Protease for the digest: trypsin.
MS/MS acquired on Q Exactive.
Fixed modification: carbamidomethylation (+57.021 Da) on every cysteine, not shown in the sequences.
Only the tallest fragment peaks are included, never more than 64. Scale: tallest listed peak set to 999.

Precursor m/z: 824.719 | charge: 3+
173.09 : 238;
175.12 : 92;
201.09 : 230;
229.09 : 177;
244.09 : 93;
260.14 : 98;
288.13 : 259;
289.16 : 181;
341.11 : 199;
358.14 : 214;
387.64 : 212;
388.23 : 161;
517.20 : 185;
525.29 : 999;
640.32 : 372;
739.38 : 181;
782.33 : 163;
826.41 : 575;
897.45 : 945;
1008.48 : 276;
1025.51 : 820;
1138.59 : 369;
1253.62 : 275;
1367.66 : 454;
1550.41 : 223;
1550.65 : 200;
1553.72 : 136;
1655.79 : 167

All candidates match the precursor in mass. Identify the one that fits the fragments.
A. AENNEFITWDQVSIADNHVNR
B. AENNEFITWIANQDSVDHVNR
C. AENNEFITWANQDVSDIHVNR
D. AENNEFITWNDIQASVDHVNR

Candidate D. b and y ions matched to peaks: 8 for A, 10 for B, 7 for C and 13 for D.

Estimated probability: 0.99
Peak annotations: 175.12 [y1]; 289.16 [y2]; 388.23 [y3]; 525.29 [y4]; 640.32 [y5]; 739.38 [y6]; 826.41 [y7]; 897.45 [y8]; 1025.51 [y9]; 1138.59 [y10]; 1253.62 [y11]; 1367.66 [y12]; 201.09 [b2]; 1008.48 [y9-17]; 173.09 [a2]; 229.09 [int(NN)]; 244.09 [int(EN)]; 260.14 [int(TW-28)]; 288.13 [int(TW)]; 358.14 [int(ENN)]; 517.20 [int(TWND)]